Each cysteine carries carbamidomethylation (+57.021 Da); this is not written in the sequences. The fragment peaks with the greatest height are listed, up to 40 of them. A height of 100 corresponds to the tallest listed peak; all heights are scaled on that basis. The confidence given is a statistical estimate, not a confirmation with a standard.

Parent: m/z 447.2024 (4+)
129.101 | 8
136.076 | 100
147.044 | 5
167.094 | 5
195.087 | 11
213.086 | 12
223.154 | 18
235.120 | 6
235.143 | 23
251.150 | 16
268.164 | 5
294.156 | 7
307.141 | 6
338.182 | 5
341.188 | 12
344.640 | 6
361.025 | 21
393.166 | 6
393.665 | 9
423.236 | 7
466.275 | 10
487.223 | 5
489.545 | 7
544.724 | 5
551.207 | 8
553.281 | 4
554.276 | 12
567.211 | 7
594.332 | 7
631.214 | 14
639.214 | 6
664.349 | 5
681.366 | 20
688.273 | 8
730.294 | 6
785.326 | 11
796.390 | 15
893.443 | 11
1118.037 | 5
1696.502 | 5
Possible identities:
1. YVGHSM[+15.9949]SDPDSQYRK, probability 90%
Modifications: oxidation on M6 | Chemical formula: C75H112N22O27S | Calculated monoisotopic mass: 1784.7788 Da | Measured neutral mass: 1784.780 Da
Identified fragments: Imm-Y = 136.076, a2+ = 235.143, y5+ = 681.366, y6+ = 796.390, y5++ = 341.188, internal DP = 213.086, y7+ = 893.443, internal GH = 195.087, y3+ = 466.275, y1-H2O+ = 129.101, y4+ = 594.332, y12+++ = 489.545, internal VGH = 294.156
Another precursor seems to contribute: HLTAMPHDECK (3+), giving b2+ = 251.150, y2+ = 307.141, b4+ = 423.236, y4+ = 551.207, b5+ = 554.276, y6+ = 785.326

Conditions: The study covers Leishmania tarentolae and Trypanosoma cruzi cruzi. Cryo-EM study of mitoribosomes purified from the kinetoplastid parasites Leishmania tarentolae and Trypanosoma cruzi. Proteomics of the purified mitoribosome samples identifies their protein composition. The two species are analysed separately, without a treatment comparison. Peptides were generated by digestion with trypsin. The instrument in this experiment was Q Exactive.